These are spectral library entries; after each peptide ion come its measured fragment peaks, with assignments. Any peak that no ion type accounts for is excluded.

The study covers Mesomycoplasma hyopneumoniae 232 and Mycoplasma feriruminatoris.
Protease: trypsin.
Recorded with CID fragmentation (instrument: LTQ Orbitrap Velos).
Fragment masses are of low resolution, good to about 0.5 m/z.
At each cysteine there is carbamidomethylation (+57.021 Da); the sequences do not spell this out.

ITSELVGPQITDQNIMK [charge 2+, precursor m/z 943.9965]
413.14 4 b4-H2O
431.20 4 b4
526.35 3 b5-H2O
544.29 3 b5
625.29 6 b6-H2O
633.33 4 y5
643.25 8 b6
682.43 3 b7-H2O
700.38 5 b7
748.33 5 y6
836.98 2 y15²⁺
849.36 14 y7
850.34 5 y7+i
962.53 6 y8
963.45 2 y8+i
1038.62 4 b10
1139.60 2 b11
1187.56 40 y10
1188.57 17 y10+i
1244.60 100 y11
1245.60 45 y11+i
1343.76 15 y12
1344.67 11 y12+i
1456.90 2 y13
1609.98 4 b15
1610.82 2 b15+i
Certainty: 0.99

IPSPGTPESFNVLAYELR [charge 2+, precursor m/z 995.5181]
535.19 6 b6-H2O
580.29 13 y4
651.36 20 y5
719.60 28 y12²⁺
761.17 32 y13-H2O²⁺
764.48 24 y6
765.46 10 y6+i
770.02 9 y13²⁺
838.16 33 y15-H2O²⁺
847.15 100 y15²⁺
863.60 10 y7
864.61 7 y7+i
881.72 8 y16-H2O²⁺
890.66 17 y16²⁺
939.20 30 y17²⁺
1124.63 13 y9
1211.64 27 y10
1212.77 20 y10+i
1340.83 6 y11
1437.87 94 y12
1438.84 67 y12+i
1538.79 6 y13
1595.87 6 y14
1692.91 8 y15
1779.96 11 y16
1780.99 8 y16+i
Certainty: 0.99